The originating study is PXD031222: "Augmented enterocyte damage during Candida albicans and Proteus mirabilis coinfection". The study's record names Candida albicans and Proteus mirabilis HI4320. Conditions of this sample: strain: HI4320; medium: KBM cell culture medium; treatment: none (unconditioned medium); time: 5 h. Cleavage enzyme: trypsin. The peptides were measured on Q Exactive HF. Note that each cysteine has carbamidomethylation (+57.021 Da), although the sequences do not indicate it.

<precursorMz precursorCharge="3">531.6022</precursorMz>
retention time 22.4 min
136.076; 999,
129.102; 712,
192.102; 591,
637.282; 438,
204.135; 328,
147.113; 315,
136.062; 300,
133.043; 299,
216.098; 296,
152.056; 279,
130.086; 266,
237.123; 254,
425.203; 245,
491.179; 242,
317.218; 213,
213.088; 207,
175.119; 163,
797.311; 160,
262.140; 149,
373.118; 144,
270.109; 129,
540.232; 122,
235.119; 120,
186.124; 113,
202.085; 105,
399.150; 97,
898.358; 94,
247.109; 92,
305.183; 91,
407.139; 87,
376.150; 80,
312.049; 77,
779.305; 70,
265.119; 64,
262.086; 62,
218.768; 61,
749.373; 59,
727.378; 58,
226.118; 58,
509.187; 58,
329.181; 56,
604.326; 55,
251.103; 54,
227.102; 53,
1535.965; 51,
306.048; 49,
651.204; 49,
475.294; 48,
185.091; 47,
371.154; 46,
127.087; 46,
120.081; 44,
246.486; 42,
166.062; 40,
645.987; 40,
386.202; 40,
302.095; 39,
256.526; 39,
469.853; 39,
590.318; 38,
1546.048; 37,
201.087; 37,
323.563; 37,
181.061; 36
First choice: PGDEPLKEHDGITGK, 0.99
Modified residues: none | Chemical formula: C68H109N19O25 | Theoretical neutral mass: 1591.7842 Da | Protein match: tRNA/rRNA methyltransferase (PMI0401, B4EUY2) | Protein positions: 99-113 | Protein's organism: Proteus mirabilis | Precursor neutral mass: 1591.785 Da
Identified fragments:
147.113	y1
204.135	y2
305.183	y3
475.294	y5
590.318	y6
727.378	y7
270.109	b3
399.150	b4
129.102	y1-H2O
130.086	y1-NH3
186.124	y2-H2O
425.203	b8-NH3++
127.087	a2